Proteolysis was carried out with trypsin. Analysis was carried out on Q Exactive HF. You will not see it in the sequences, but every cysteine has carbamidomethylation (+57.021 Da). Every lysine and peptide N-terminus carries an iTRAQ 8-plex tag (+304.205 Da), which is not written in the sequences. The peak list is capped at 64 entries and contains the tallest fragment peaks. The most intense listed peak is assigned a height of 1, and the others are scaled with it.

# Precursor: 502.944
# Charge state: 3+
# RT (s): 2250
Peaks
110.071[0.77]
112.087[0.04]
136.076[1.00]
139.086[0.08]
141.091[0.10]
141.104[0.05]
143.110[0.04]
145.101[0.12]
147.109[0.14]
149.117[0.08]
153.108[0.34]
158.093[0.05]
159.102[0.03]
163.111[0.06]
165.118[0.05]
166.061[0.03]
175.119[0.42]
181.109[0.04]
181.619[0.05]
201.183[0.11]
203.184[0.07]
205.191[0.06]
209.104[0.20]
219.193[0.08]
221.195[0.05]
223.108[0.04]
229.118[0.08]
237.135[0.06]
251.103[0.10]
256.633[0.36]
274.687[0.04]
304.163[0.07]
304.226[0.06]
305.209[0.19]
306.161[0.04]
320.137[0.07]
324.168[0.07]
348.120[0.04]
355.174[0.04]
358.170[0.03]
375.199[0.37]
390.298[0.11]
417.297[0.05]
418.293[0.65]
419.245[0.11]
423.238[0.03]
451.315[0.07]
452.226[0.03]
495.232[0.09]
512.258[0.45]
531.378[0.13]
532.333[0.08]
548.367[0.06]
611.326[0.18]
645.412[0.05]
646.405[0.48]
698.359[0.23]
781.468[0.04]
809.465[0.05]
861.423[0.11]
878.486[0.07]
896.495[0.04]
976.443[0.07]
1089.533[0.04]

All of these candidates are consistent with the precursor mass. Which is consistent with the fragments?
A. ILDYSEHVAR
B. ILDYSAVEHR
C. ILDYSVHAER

Candidate C. b and y ions matched in the spectrum: 12 for A, 12 for B and 16 for C.

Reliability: 99%
Peak labels: 175.12 = y1; 304.16 = y2; 375.20 = y3; 512.26 = y4; 256.63 = y4++; 611.33 = y5; 306.16 = y5++; 698.36 = y6; 861.42 = y7; 976.44 = y8; 1089.53 = y9; 418.29 = b1; 531.38 = b2; 646.41 = b3; 809.47 = b4; 896.50 = b5; 158.09 = y1-NH3; 358.17 = y3-NH3; 495.23 = y4-NH3; 878.49 = b5-H2O; 390.30 = a1; 181.11 = int(HA-CO); 209.10 = int(HA); 223.11 = int(YS-CO); 229.12 = int(LD); 237.14 = int(VH); 251.10 = int(YS); 324.17 = int(SVH); 110.07 = imm(H); 112.09 = imm(R-NH3); 136.08 = imm(Y)